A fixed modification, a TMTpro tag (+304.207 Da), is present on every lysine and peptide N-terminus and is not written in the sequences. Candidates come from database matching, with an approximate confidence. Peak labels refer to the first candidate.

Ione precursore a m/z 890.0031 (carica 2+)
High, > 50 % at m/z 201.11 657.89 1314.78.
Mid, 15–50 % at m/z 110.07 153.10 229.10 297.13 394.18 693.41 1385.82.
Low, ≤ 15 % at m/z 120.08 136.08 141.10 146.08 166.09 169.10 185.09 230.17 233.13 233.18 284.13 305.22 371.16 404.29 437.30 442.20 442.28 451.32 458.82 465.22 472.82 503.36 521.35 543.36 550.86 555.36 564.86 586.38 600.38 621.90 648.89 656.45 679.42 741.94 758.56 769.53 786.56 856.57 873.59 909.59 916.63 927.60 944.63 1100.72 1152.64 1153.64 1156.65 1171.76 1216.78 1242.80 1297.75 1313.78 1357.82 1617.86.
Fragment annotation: [(166.09, "y1 +F"), (297.13, "y2 +M"), (394.18, "y3 +P"), (465.22, "y4 +A"), (786.56, "b4"), (873.59, "b5 +S"), (944.63, "b6 +A"), (521.35, "b7^2+ +P"), (564.86, "b8^2+ +S"), (600.38, "b9^2+ +A"), (1314.78, "b10 +D"), (657.89, "b10^2+"), (1385.82, "b11 +A"), (693.41, "b11^2+"), (741.94, "b12^2+ +P"), (543.36, "b2-NH3"), (656.45, "b3-NH3"), (769.53, "b4-NH3"), (856.57, "b5-NH3"), (927.60, "b6-NH3"), (1297.75, "b10-NH3"), (648.89, "b10-H2O^2+"), (758.56, "a4"), (916.63, "a6"), (1357.82, "a11"), (141.10, "internal AP-CO"), (169.10, "internal AP"), (185.09, "internal PS"), (201.11, "internal PM-CO"), (229.10, "internal PM"), (284.13, "internal DAP"), (371.16, "internal PSAD"), (442.20, "internal PSADA"), (120.08, "Imm-F"), (305.22, "whole tag")]
Proposed peptide: RVIISAPSADAPMF 99%
Modified residues: only the fixed ones | Calculated mass: 1777.9721 Da | Error: +11.0 ppm | Bond coverage: 10 of 13 | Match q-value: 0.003 | Observed mass: 1777.992 Da | Cleavage: one end was not made by the enzyme

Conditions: The sample under study is from Mus musculus. Proteins were subjected to digestion with trypsin. Run on Q Exactive HF-X, fragmented with HCD.